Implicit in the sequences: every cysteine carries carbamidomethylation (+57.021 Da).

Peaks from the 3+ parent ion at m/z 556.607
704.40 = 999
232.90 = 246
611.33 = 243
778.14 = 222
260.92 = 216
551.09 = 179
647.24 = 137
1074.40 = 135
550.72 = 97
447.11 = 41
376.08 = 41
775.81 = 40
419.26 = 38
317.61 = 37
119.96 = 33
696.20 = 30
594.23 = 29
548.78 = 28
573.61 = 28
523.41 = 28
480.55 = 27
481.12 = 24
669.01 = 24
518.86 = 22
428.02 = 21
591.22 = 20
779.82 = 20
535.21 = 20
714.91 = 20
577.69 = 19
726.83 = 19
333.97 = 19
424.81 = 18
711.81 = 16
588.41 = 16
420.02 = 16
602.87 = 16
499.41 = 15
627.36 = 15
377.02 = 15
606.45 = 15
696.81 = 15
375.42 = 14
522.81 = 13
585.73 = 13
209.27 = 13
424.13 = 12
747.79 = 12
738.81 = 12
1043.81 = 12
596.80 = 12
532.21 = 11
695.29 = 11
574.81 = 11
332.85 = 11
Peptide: IFDAFNLNVSEKDR
Certainty: near certain, 99%
Modified residues: none; Intensity explained: 67%; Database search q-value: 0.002; Source protein: RnfC: precicted electron transport complex protein RnfC (rnfC, K0NK53); Location: 291-304; Neutral mass: 1666.799 Da; Residues the ladder does not order: L7-V9, S10-R14
Fragment annotation: 704.40 [y12++], 611.33 [y10++], 778.14 [y13++], 260.92 [b2], 647.24 [y11++], 1074.40 [y9], 550.72 [p-H2O+++], 447.11 [b4], 376.08 [b3], 317.61 [y5++], 119.96 [imm. F], 594.23 [b5], 480.55 [y8++], 518.86 [y13+++], 377.02 [b3 isotope]

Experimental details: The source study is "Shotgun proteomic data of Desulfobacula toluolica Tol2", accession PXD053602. The sample was taken from Desulfobacula toluolica Tol2. The study compares proteomes of the sulfate-reducing bacterium Desulfobacula toluolica Tol2 grown on different organic substrates, as part of a comparative proteogenomic analysis of six Desulfobacteraceae members. Soluble proteins were analysed by gel-free shotgun proteomics for each substrate condition. Conditions of this sample: strain: Tol2; material: cells. Protease for the digest: trypsin. MS instrument: Bruker Daltonics amaZon series. MS2 resolution: low (0.5 m/z tolerance).